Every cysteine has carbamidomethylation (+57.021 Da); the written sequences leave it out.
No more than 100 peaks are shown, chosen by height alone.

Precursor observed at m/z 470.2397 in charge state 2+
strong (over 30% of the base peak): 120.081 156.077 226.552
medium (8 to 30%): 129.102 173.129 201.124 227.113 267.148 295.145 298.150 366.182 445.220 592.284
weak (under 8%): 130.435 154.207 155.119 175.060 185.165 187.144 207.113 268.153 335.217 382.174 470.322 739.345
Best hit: LSFFFAAH, probability 99%
Modified residues: none | Precursor mass error: -0.2 ppm | Share of listed intensity explained: 69% | Bond coverage: 6 of 7 | Protein: Methylmalonyl-CoA mutase (CBS1_07760, A0ABX5QT30) | Taxon: Fervidobacterium changbaicum | Observed mass: 938.465 Da | Cleavage: one end was not made by the enzyme
Assignments: 156.077 [y1] | 227.113 [y2] | 298.150 [y3] | 445.220 [y4] | 592.284 [y5] | 739.345 [y6] | 201.124 [b2] | 173.129 [a2] | 267.148 [internal-FF-CO] | 295.145 [internal-FF] | 366.182 [internal-FFA] | 382.174 [internal-SFF] | 120.081 [immonium F] | 268.153 [internal-FF-CO 13C]

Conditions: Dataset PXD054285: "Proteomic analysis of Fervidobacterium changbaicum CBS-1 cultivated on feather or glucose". Taxonomy: Fervidobacterium changbaicum. Sample details: strain: CBS-1; genome: CP026721. Digestion was done with trypsin. Instrument of acquisition: Orbitrap Exploris 480.